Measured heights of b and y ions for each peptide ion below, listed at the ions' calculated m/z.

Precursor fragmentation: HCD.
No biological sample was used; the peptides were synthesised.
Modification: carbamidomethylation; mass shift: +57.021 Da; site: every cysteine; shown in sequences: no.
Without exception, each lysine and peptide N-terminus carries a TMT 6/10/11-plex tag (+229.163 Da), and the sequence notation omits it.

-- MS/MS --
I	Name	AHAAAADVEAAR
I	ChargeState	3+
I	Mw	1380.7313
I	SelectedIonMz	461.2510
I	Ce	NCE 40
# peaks
175.119:22 y1,
219.637:100 b2^2,
246.156:4 y2,
255.155:86 b3^2,
290.674:53 b4^2,
301.207:28 b1,
317.193:22 y3,
326.192:17 b5^2,
361.711:2 b6^2,
419.224:9 b7^2,
438.266:90 b2,
446.236:21 y4,
509.303:17 b3,
545.304:29 y5,
580.340:8 b4,
651.378:3 b5,
660.331:16 y6,
731.368:11 y7,
802.405:9 y8,
837.442:2 b7,
873.442:3 y9

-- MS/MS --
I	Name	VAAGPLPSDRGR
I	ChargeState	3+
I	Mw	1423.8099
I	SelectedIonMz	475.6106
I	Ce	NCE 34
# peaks
175.119:10 y1,
194.624:19 y3^2,
232.140:7 y2,
252.138:2 y4^2,
329.239:9 b1,
344.180:18 y6^2,
388.242:10 y3,
400.276:13 b2,
449.249:4 y8^2,
471.313:13 b3,
477.759:5 y9^2,
528.334:100 b4,
548.797:12 y11^2,
590.300:2 y5,
625.387:2 b5,
625.856:2 b11^2,
687.353:12 y6,
738.471:7 b6,
800.437:1 y7,
897.490:1 y8,
954.512:1 y9,
1037.583:3 b9

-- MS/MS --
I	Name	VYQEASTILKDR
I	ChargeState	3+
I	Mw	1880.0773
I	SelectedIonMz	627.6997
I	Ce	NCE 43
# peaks
175.119:100 y1,
290.146:10 y2,
324.206:2 y3^2,
329.239:64 b1,
380.748:5 y4^2,
437.290:3 y5^2,
487.813:3 y6^2,
492.302:38 b2,
531.329:4 y7^2,
566.848:8 y8^2,
620.361:30 b3,
631.369:4 y9^2,
647.404:5 y3,
695.399:3 y10^2,
749.403:28 b4,
760.488:8 y4,
776.930:11 y11^2,
820.440:10 b5,
853.990:6 b11^2,
873.572:4 y5,
907.472:7 b6,
974.620:4 y6,
1008.520:5 b7,
1061.652:7 y7,
1132.689:6 y8,
1234.688:2 b9,
1261.731:5 y9,
1389.790:1 y10,
1552.853:1 y11

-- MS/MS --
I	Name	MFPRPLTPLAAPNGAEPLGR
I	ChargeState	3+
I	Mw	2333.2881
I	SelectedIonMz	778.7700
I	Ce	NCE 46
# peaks
175.119:56 y1,
232.140:14 y2,
345.224:5 y3,
361.211:64 b1,
381.220:11 b4^2,
429.747:3 b5^2,
442.277:100 y4,
486.289:2 b6^2,
508.279:81 b2,
536.812:6 b7^2,
571.320:9 y5,
585.339:6 b8^2,
605.332:5 b3,
641.881:25 b9^2,
677.399:25 b10^2,
699.378:20 y7,
712.918:19 b11^2,
761.433:7 b4,
813.421:20 y8,
818.466:5 b13^2,
910.474:28 y9,
981.511:11 y10,
1052.548:12 y11,
1072.617:3 b7,
1165.632:3 y12,
1169.670:4 b8,
1262.685:12 y13,
1282.754:4 b9,
1353.791:4 b10,
1573.870:3 y16

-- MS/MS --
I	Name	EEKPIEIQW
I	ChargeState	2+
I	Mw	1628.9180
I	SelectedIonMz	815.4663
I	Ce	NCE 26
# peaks
333.156:6 y2,
359.213:3 b1,
488.255:3 b2,
528.329:6 b5^2,
592.850:31 b6^2,
649.392:37 b7^2,
713.421:100 b8^2,
785.419:4 y6,
845.513:7 b3,
1055.650:3 b5,
1142.677:4 y7,
1184.693:10 b6,
1271.720:3 y8,
1297.777:14 b7,
1425.835:2 b8

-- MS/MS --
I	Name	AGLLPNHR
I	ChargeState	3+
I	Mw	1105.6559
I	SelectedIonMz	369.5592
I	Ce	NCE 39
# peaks
175.119:48 y1,
262.140:9 y4^2,
301.207:18 b1,
312.178:15 y2,
358.229:100 b2,
426.221:22 y3,
471.313:70 b3,
523.274:50 y4,
584.397:6 b4,
636.358:1 y5

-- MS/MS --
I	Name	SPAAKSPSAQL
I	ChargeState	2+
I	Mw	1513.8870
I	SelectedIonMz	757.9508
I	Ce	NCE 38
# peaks
260.160:8 y2,
317.202:100 b1,
457.297:33 b5^2,
485.292:22 b3,
500.813:37 b6^2,
515.282:14 y5,
556.329:20 b4,
592.856:48 b8^2,
599.853:9 y10^2,
602.314:6 y6,
628.374:59 b9^2,
692.403:46 b10^2,
913.587:10 b5,
959.572:10 y7,
1030.609:11 y8,
1101.646:6 y9,
1198.699:42 y10

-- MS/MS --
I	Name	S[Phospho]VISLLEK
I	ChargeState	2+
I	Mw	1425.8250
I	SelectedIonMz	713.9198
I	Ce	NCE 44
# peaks
376.276:100 y1,
397.169:32 b1,
505.318:44 y2,
618.402:35 y3,
731.486:22 y4,
818.518:38 y5,
931.603:14 y6,
1030.671:7 y7